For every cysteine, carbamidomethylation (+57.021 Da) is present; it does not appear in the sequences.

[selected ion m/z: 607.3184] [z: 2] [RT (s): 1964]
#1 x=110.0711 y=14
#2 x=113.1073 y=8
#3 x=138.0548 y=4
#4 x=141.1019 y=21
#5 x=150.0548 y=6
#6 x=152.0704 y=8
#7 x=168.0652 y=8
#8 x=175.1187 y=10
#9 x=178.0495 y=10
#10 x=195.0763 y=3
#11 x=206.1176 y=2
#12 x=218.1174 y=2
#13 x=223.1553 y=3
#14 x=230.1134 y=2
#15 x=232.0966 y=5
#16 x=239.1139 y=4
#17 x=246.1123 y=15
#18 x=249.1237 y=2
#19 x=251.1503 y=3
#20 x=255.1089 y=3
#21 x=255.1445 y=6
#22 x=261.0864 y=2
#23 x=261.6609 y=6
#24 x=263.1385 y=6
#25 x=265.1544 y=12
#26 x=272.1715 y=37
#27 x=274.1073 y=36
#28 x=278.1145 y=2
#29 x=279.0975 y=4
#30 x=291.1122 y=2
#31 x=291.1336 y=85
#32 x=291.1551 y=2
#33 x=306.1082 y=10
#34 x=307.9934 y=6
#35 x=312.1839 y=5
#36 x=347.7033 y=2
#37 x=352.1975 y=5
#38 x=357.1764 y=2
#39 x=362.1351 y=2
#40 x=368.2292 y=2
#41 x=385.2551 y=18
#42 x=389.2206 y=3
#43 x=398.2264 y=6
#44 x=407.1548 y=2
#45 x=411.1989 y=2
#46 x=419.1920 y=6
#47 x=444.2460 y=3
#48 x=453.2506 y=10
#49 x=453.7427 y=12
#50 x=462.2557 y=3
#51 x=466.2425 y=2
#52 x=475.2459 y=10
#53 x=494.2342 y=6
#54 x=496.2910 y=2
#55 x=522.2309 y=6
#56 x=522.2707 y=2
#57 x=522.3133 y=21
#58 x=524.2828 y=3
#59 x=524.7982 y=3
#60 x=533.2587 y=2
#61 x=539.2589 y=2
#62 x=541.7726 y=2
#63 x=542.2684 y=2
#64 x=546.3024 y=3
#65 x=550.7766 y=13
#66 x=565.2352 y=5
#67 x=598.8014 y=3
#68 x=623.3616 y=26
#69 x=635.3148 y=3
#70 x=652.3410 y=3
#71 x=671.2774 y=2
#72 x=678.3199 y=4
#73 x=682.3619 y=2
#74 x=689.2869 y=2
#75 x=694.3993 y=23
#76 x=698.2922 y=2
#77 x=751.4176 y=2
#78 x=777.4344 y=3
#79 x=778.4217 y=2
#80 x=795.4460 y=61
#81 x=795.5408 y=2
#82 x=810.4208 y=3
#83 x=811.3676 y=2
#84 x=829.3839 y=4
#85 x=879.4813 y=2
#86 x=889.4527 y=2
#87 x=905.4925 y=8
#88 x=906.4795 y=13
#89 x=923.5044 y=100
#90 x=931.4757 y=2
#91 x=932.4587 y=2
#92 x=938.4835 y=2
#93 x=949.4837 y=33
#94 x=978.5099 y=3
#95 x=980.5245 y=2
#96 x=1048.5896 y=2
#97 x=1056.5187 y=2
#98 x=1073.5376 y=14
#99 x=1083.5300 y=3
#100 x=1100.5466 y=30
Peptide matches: {"(+27.99)-VYQTATHLPR": "80%"}
Peak annotations:
110.0711,immonium H
175.1187,y1
223.1553,int(HL-CO)
230.1134,int(QT)
239.1139,int(TH)
251.1503,int(HL)
255.1445,y2-NH3
263.1385,a2
272.1715,y2
291.1336,b2
312.1839,y5 2+
347.7033,y6 2+
352.1975,int(THL)
368.2292,y3-NH3
385.2551,y3
389.2206,y7-H2O 2+
398.2264,y7 2+
411.1989,int(TATH)
419.1920,b3
453.2506,y8-H2O 2+
453.7427,y8-NH3 2+
462.2557,y8 2+
522.3133,y4
598.8014,precursor-NH3 2+
623.3616,y5
694.3993,y6
777.4344,y7-H2O
778.4217,y7-NH3
795.4460,y7
811.3676,b7-H2O
829.3839,b7
905.4925,y8-H2O
906.4795,y8-NH3
923.5044,y8

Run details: The sample: organism: Brassica napus; material: rapeseed protein isolate; extract: alkaline extraction, acid precipitation, soluble at pH 7.2, ultrafiltration 3 kDa. Digestion protease: trypsin. Data were collected with HCD fragmentation on Orbitrap Exploris 480.